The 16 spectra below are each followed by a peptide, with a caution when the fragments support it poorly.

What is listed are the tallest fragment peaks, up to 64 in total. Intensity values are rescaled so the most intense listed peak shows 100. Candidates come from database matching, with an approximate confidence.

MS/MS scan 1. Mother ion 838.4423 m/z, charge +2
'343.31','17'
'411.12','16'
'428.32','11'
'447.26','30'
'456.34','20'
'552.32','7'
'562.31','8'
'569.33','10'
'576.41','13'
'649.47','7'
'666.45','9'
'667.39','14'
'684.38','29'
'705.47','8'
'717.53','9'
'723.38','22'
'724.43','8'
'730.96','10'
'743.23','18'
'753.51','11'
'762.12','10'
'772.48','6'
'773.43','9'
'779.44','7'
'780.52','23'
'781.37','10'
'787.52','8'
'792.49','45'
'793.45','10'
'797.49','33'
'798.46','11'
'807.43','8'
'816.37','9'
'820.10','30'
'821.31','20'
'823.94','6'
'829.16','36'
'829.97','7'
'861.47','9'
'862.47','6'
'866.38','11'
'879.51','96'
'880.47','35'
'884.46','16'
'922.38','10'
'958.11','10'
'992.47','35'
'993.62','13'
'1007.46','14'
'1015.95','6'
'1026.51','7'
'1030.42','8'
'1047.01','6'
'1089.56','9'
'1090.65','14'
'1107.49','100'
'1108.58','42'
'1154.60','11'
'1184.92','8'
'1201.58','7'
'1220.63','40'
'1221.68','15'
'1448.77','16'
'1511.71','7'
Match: LNDLLDLSSETNTLK, probability 50% or LNDLLDISSETNTLK, probability 50%
Peak identities, assuming the first:
y5 576.41
y6 705.47
y7 792.49
y8 879.51
y9 992.47
y10 1107.49
y11 1220.63
y13 1448.77
b4 456.34
b5 569.33
b6 684.38
b7 797.49
b8 884.46
b11 1201.58
y8-H2O 861.47
y10-H2O 1089.56
b5-NH3 552.32
b6-H2O 666.45
b6-NH3 667.39
b7-H2O 779.44
b7-NH3 780.52
b14-H2O 1511.71
a4 428.32
b3 or y3-H2O 343.31
precursor-H2O^2 829.16
b7-NH3 isotope 781.37
y7 isotope 793.45
b7 isotope 798.46
y8 isotope 880.47
y9 isotope 993.62
y10 isotope 1108.58
y11 isotope 1221.68

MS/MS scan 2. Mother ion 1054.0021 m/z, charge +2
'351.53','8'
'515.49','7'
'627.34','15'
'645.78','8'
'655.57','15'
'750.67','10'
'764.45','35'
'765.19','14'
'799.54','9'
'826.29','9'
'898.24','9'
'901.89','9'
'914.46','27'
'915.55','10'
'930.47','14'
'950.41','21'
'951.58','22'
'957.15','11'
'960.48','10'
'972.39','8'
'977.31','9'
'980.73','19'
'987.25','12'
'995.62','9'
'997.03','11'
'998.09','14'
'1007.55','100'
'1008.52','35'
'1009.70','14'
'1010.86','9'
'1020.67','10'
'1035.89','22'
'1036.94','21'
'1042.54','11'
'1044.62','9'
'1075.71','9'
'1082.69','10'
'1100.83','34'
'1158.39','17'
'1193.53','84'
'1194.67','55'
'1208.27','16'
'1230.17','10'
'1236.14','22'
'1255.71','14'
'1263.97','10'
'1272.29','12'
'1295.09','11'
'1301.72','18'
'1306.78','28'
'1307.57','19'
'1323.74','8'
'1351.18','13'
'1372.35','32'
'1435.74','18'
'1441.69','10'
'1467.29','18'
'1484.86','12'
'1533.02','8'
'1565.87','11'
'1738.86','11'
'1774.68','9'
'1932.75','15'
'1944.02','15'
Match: VALSGDEELWGSVDSGATWK, probability 90%
Formula: C93H139N23O33
Bond coverage: 7 of 19
Peak identities:
y7 764.45
y9 950.41
y10 1007.55
y11 1193.53
y12 1306.78
y13 1435.74
b9 914.46
b10 1100.83
b18 1774.68
b10-H2O 1082.69
a6 515.49
b9 isotope 915.55
y10 isotope 1008.52
y11 isotope 1194.67

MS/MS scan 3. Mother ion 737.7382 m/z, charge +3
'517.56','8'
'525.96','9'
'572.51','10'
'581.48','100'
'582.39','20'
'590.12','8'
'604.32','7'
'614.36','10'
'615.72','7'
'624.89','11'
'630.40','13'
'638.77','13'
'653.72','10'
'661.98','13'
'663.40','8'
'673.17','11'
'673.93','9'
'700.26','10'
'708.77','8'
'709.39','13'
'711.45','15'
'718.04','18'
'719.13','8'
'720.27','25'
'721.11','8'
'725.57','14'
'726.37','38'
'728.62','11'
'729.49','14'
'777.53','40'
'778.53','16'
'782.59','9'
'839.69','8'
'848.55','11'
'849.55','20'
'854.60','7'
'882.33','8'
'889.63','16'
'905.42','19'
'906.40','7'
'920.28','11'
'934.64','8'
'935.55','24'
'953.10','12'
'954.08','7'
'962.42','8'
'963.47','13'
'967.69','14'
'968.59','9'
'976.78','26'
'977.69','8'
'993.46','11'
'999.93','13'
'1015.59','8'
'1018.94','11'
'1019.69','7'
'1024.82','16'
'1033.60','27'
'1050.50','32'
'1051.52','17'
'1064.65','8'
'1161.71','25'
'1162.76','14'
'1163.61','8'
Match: ILSHIGVENSPESAYQLLLK, probability 99%
Formula: C100H163N25O31
Bond coverage: 9 of 19
Peak identities:
y5 614.36
y6 777.53
y7 848.55
y8 935.55
y9 1064.65
y10 1161.71
y10^2 581.48
y11^2 624.89
b8 849.55
b9 963.47
b10 1050.50
b10^2 525.96
b12^2 638.77
b14^2 718.04
b18^2 976.78
b16-H2O^2 854.60
b18-H2O^2 967.69
y6 isotope 778.53
b10 isotope 1051.52
y10 isotope 1162.76

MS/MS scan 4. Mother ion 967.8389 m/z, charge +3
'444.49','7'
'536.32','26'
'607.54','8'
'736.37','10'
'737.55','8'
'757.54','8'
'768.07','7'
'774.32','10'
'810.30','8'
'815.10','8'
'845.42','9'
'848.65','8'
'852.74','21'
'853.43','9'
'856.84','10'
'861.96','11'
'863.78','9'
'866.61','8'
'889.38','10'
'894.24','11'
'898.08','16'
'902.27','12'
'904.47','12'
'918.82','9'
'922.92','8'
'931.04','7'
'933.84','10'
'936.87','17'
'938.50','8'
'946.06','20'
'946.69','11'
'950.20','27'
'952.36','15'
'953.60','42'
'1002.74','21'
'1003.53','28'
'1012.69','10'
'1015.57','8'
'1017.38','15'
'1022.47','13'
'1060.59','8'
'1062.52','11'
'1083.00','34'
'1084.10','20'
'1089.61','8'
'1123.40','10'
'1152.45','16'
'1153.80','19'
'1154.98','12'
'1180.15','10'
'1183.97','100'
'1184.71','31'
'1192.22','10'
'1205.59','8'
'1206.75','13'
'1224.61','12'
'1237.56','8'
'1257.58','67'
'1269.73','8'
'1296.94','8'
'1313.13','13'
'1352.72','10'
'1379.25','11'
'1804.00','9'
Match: VSSAFFVNPLVNLSQSEAIYQAFIEK, probability 90%
Formula: C135H205N31O40
Bond coverage: 10 of 25
Peak identities:
y4 536.32
y5 607.54
y13^2 757.54
y19^2 1083.00
y21^2 1205.59
b8 852.74
b10 1062.52
b18^2 946.06
b19^2 1002.74
b22^2 1183.97
b23^2 1257.58
y20-H2O^2 1123.40

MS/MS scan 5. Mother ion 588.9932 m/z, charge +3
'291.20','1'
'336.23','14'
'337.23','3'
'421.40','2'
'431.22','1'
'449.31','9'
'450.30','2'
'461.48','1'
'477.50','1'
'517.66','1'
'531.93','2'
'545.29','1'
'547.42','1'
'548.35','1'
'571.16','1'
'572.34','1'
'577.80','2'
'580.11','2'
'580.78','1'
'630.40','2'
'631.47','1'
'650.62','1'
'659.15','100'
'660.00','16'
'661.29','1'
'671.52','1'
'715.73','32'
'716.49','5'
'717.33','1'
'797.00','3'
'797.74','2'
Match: DGYIPNAIHIPLSQVK, probability 90%
Formula: C81H129N21O23
Bond coverage: 3 of 15
Peak identities:
y12^2 659.15
y13^2 715.73
y14^2 797.00
y14^3 531.93
b3 336.23
b4 449.31
b4 isotope 450.30

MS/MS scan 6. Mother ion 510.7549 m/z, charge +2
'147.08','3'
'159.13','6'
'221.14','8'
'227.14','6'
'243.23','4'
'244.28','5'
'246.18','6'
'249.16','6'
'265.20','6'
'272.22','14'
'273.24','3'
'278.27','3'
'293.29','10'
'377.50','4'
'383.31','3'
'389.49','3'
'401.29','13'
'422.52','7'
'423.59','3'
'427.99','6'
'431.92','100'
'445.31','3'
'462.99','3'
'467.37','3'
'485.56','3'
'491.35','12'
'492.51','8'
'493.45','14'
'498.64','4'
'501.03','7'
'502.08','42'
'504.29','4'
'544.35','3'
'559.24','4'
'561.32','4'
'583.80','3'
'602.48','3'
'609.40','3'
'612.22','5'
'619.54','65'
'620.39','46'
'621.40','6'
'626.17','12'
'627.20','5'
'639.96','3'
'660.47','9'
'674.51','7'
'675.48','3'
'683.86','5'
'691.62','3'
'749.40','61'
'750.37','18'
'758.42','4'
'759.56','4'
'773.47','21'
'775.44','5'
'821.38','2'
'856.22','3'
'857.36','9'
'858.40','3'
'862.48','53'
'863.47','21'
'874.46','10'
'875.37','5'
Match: SALEENMVK, probability 99%
Formula: C42H73N11O16S
Bond coverage: 6 of 8
Peak identities:
y1 147.08
y4 491.35
y5 620.39
y6 749.40
y7 862.48
y7^2 431.92
b2 159.13
b3 272.22
b4 401.29
b7 775.44
b8 874.46
b4-H2O 383.31
b7-NH3 758.42
b8-NH3 857.36
a3 244.28
precursor-H2O^2 502.08
y5 isotope 621.40
y6 isotope 750.37
b8-NH3 isotope 858.40
y7 isotope 863.47
b8 isotope 875.37

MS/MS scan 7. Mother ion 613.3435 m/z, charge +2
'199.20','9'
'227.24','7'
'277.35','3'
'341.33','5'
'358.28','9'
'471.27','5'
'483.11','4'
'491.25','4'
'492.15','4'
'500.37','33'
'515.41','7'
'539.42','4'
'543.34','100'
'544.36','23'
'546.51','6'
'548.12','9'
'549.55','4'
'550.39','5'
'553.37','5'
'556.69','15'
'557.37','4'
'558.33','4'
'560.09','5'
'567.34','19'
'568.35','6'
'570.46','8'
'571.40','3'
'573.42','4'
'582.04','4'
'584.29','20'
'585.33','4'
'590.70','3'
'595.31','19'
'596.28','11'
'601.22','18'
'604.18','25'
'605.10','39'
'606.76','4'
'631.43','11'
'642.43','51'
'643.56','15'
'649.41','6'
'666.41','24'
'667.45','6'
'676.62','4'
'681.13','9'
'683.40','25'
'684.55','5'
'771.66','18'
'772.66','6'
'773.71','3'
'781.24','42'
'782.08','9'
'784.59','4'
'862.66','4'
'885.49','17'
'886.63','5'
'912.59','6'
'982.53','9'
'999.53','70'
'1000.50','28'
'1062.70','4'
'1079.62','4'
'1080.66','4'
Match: IINNEVPEGIK, probability 99%
Formula: C54H92N14O18
Bond coverage: 6 of 10
Peak identities:
y5 543.34
y6 642.43
y8 885.49
y9 999.53
y9^2 500.37
y10^2 556.69
b2 227.24
b3 341.33
b5 584.29
b6 683.40
b10 1079.62
y9-NH3 982.53
b5-NH3 567.34
b6-NH3 666.41
a2 199.20
precursor-H2O^2 604.18
y5 isotope 544.36
b5-NH3 isotope 568.35
b5 isotope 585.33
y6 isotope 643.56
b6-NH3 isotope 667.45
b6 isotope 684.55
y8 isotope 886.63
y9 isotope 1000.50
b10 isotope 1080.66

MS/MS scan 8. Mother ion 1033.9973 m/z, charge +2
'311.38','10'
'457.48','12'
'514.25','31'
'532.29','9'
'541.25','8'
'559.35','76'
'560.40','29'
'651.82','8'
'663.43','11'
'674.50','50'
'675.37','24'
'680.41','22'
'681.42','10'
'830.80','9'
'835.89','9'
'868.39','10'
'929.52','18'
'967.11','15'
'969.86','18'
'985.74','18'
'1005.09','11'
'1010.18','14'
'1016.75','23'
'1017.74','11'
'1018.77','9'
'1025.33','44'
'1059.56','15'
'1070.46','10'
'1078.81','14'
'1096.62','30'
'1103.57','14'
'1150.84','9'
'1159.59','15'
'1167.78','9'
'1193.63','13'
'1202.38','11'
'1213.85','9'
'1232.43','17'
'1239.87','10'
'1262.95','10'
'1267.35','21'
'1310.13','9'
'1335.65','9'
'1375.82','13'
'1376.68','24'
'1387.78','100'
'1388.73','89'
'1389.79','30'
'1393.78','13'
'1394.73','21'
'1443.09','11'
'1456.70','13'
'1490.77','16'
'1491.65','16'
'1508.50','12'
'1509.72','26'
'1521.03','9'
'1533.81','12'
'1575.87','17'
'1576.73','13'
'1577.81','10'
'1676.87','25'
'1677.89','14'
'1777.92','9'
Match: QYVTGMPMTEAAIDPSLSR, probability 90%
Formula: C88H143N23O30S2
Bond coverage: 7 of 18
Peak identities:
y5 559.35
y6 674.50
y9 929.52
y11 1159.59
y13 1387.78
y15 1575.87
y16 1676.87
b6 680.41
b13 1393.78
b5-NH3 532.29
b6-NH3 663.43
b13-NH3 1376.68
b14-H2O 1490.77
b14-NH3 1491.65
a17 1777.92
precursor-H2O^2 1025.33
y5 isotope 560.40
y6 isotope 675.37
b6 isotope 681.42
y13 isotope 1388.73
y15 isotope 1576.73
y16 isotope 1677.89

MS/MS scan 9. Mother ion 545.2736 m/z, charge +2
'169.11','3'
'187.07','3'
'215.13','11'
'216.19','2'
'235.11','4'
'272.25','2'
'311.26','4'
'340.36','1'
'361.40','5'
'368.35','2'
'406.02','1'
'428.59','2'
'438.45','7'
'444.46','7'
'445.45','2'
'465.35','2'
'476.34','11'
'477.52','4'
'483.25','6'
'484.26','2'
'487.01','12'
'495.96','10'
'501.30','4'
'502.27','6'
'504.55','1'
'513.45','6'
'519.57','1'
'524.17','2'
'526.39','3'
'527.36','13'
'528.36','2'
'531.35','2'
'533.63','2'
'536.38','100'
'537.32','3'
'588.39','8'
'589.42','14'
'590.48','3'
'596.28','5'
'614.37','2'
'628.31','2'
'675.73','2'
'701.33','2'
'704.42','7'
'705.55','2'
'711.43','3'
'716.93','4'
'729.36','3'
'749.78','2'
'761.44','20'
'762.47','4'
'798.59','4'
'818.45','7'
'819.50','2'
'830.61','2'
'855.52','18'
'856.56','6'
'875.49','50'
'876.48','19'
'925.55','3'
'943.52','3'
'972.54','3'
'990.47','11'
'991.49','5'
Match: VDGGGDIDTLK, probability 99%
Formula: C45H76N12O19
Bond coverage: 9 of 10
Peak identities:
y3 361.40
y4 476.34
y5 589.42
y6 704.42
y7 761.44
y8 818.45
y9 875.49
y9^2 438.45
y10 990.47
y10^2 495.96
b2 215.13
b6 501.30
b7 614.37
b8 729.36
b10 943.52
y10-H2O 972.54
y10-H2O^2 487.01
b4-H2O 311.26
b6-H2O 483.25
b7-H2O 596.28
b8-H2O 711.43
b10-H2O 925.55
a2 187.07
precursor-H2O^2 536.38
y4 isotope 477.52
b6-H2O isotope 484.26
y5 isotope 590.48
y6 isotope 705.55
y7 isotope 762.47
y8 isotope 819.50
y9 isotope 876.48
y10 isotope 991.49

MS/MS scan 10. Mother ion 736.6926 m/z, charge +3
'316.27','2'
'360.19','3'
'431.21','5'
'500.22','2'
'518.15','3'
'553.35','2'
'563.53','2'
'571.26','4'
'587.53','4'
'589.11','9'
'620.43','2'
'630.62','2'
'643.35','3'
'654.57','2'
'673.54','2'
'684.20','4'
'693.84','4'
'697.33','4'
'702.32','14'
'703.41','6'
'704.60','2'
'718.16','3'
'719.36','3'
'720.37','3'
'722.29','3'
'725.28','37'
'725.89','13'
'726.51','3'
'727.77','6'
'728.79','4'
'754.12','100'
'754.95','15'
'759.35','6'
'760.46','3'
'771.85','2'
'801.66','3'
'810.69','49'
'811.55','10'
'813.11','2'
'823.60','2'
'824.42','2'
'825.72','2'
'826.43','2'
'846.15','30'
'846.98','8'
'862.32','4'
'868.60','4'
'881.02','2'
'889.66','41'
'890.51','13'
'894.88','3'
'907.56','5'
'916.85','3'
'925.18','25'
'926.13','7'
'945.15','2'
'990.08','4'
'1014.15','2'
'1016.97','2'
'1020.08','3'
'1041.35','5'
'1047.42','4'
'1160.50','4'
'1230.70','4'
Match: DDEASAIGGMQLDASFSPIKR, probability 90%
Formula: C93H150N26O34S
Bond coverage: 6 of 20
Peak identities:
y13^2 725.28
y14^2 754.12
y15^2 810.69
y16^2 846.15
y17^2 889.66
y18^2 925.18
b3 360.19
b4 431.21
b5 518.15
b6 589.11
b7 702.32
b8 759.35
b5-H2O 500.22
b6-H2O 571.26
b7 isotope 703.41
b8 isotope 760.46

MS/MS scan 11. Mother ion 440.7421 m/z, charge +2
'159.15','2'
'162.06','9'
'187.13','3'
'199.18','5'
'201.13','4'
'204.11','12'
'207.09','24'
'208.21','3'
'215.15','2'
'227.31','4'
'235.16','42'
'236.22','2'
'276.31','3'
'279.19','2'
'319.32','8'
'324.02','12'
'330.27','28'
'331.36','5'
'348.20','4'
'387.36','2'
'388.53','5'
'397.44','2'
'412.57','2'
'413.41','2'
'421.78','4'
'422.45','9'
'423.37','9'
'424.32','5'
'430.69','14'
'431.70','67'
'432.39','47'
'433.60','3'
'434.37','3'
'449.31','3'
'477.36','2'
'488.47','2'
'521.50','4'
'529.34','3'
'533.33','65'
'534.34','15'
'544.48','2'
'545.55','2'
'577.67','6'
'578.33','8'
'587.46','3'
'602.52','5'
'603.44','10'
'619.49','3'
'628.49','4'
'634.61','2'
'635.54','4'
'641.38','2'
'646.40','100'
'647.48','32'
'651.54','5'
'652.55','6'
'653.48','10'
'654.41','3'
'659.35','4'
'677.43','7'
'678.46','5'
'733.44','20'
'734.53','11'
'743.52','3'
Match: FSITIDGK, probability 99%
Formula: C40H65N9O13
Bond coverage: 6 of 7
Peak identities:
y2 204.11
y3 319.32
y5 533.33
y6 646.40
y6^2 324.02
y7 733.44
b2 235.16
b3 348.20
b4 449.31
b6 677.43
y2-NH3 187.13
y6-H2O 628.49
b3-H2O 330.27
b6-H2O 659.35
a2 207.09
precursor-H2O^2 431.70
y5 isotope 534.34
y6 isotope 647.48
y7 isotope 734.53

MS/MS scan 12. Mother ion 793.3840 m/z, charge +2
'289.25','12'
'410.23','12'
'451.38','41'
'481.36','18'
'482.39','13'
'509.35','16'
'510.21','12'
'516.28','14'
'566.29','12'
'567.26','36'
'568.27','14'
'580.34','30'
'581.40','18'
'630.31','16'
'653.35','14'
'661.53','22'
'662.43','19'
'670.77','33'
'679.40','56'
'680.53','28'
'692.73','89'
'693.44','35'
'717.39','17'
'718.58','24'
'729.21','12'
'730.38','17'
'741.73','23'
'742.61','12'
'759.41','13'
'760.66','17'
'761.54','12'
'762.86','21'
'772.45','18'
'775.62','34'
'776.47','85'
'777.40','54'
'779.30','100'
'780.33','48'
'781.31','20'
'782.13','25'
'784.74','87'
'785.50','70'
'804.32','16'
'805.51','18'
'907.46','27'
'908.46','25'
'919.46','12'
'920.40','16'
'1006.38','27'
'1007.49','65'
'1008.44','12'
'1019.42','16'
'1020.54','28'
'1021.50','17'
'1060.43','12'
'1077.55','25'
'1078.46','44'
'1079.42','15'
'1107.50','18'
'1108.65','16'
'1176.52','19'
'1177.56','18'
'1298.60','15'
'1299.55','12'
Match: VFYVASDSSNNLNR, probability 99%
Formula: C68H104N20O24
Bond coverage: 10 of 13
Peak identities:
y2 289.25
y4 516.28
y5 630.31
y6 717.39
y7 804.32
y8 919.46
y9 1006.38
y10 1077.55
y11 1176.52
y12^2 670.77
b3 410.23
b4 509.35
b5 580.34
y10-NH3 1060.43
a4 481.36
precursor-H2O^2 784.74

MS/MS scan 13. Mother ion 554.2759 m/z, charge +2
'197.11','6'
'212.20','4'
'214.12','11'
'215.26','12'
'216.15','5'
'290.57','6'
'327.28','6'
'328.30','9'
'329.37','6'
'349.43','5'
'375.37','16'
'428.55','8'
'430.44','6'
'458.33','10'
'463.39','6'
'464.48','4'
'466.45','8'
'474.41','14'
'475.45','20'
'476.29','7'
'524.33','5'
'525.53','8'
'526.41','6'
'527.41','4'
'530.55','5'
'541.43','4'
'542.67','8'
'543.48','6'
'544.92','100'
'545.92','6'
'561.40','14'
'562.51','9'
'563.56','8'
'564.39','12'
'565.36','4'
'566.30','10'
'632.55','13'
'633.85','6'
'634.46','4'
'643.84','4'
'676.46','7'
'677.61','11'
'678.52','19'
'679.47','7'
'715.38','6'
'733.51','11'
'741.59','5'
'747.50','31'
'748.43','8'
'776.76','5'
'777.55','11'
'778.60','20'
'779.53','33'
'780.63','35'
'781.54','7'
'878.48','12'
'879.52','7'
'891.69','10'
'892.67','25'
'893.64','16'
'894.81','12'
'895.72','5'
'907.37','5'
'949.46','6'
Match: ASAMDASVSLR, probability 99%
Formula: C44H78N14O17S
Bond coverage: 7 of 10
Peak identities:
y3 375.37
y4 474.41
y5 561.40
y6 632.55
y7 747.50
y8 878.48
y9^2 475.45
b5 476.29
b7 634.46
b8 733.51
b3-H2O 212.20
b5-H2O 458.33
b8-H2O 715.38
precursor-H2O^2 544.92
y7 isotope 748.43
y8 isotope 879.52

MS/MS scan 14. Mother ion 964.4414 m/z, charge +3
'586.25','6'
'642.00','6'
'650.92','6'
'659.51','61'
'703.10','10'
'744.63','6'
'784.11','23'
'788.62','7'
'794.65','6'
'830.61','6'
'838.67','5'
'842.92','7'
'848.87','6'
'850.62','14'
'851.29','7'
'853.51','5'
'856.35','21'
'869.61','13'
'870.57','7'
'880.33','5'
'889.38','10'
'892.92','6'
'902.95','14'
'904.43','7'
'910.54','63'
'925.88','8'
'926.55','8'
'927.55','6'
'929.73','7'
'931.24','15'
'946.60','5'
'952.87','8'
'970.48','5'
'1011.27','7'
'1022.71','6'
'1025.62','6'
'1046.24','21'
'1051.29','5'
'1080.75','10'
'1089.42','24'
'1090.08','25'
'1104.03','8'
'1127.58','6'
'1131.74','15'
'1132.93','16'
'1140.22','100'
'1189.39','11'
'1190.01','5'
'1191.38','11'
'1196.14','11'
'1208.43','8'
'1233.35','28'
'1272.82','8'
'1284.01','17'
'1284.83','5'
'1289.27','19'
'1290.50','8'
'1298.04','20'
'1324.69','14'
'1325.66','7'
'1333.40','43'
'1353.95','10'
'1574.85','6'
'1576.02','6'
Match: LIAESVTSNDSDGDGIPNDKDTSNANNK, probability 90%
Formula: C115H187N35O52
Bond coverage: 10 of 27
Peak identities:
y12^2 659.51
y14^2 744.63
y16^2 830.61
y18^2 931.24
y20^2 1046.24
y22^2 1140.22
y23^2 1189.39
y24^2 1233.35
y25^2 1298.04
y26^2 1333.40
y26^3 889.38
b14^2 703.10
b16 1574.85
y21^2 or y10-NH3 1089.42
b16 isotope 1576.02

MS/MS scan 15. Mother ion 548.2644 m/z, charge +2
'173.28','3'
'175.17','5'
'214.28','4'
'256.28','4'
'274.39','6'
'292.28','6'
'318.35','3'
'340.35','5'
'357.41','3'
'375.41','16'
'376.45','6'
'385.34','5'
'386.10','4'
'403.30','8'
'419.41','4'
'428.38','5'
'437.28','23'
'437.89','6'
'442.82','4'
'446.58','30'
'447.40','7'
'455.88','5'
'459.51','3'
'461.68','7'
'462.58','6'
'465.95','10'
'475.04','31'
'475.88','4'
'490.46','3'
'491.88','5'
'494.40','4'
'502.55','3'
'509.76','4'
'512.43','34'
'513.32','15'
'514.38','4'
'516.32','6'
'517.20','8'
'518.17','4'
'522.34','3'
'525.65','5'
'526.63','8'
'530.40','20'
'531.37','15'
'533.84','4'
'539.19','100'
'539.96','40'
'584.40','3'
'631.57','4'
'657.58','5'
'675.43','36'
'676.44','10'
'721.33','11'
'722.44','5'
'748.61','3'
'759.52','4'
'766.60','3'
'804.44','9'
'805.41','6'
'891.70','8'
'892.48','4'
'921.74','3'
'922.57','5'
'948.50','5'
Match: FGSEYHTVR, probability 99%
Formula: C49H70N14O15
Bond coverage: 7 of 8
Peak identities:
y1 175.17
y3 375.41
y4 512.43
y5 675.43
y7 891.70
y7^2 446.58
y8 948.50
y8^2 475.04
b3 292.28
b5 584.40
b6 721.33
y2-H2O 256.28
y3-H2O 357.41
y4-H2O 494.40
y7-H2O^2 437.28
y8-H2O^2 465.95
b4-H2O 403.30
y6 or b7-H2O 804.44
precursor-H2O^2 539.19
y4 isotope 513.32
y5 isotope 676.44
b6 isotope 722.44

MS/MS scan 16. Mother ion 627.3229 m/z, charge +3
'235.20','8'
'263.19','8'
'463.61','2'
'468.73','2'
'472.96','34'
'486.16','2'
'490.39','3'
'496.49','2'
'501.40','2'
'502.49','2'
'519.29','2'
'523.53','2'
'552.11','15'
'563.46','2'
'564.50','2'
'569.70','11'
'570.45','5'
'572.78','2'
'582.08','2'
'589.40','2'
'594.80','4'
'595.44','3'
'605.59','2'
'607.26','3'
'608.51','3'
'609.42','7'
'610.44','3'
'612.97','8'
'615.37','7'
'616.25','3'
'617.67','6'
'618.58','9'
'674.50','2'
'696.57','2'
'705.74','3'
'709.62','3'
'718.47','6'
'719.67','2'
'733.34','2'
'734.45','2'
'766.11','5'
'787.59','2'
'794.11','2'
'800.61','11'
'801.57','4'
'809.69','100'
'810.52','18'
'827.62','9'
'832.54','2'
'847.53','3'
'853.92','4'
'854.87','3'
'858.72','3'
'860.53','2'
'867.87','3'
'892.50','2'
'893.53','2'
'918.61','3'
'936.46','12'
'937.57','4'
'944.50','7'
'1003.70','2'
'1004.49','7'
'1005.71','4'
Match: YVSLKEDTPEEVTLEK, probability 99%
Formula: C83H134N18O31
Bond coverage: 8 of 15
Peak identities:
y4 490.39
y5 589.40
y6 718.47
y7 847.53
y8 944.50
y8^2 472.96
y12^2 709.62
y13^2 766.11
y14^2 809.69
b2 263.19
b8 936.46
y14-H2O^2 800.61
a2 235.20
y6 isotope 719.67
b8 isotope 937.57

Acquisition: The study covers Bathymodiolus thermophilus and Bathymodiolus azoricus. The sample: material: gill tissue. The peptides come from proteins digested with trypsin. Fragment m/z values are accurate only to about 0.5.